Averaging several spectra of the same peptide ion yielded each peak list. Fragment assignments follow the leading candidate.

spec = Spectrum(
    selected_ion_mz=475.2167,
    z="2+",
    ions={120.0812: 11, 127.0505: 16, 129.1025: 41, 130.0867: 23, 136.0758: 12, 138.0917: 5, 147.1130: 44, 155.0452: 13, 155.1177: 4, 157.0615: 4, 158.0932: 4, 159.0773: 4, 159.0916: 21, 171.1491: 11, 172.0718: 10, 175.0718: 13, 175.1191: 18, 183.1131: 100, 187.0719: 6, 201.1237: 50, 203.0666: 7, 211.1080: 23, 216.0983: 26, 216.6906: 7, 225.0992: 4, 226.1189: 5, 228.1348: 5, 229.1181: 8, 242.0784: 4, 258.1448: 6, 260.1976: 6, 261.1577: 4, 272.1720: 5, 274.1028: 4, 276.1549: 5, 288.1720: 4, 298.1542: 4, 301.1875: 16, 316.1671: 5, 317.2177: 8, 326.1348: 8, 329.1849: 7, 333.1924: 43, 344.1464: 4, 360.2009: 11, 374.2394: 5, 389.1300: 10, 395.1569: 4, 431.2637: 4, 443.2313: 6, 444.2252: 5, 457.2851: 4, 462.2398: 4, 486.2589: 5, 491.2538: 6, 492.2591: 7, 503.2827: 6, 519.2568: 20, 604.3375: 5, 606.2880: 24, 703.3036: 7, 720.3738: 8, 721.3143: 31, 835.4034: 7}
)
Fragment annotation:
147.1130,y1
333.1924,y2
462.2398,y3
519.2568,y4
606.2880,y5
721.3143,y6
229.1181,b2
344.1464,b3
129.1025,y1-H2O
130.0867,y1-NH3
316.1671,y2-NH3
444.2252,y3-H2O
703.3036,y6-H2O
211.1080,b2-H2O
326.1348,b3-H2O
201.1237,a2
274.1028,int(SGE)
389.1300,int(DSGE)
159.0916,imm W
Best candidate: EVDSGEWK, probability 0.99
Modified residues: none; Formula: C41H60N10O16; Matched intensity: 47%; Bond coverage: 6 of 7

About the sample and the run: The sample was sourced from Escherichia coli. Fragmentation: HCD.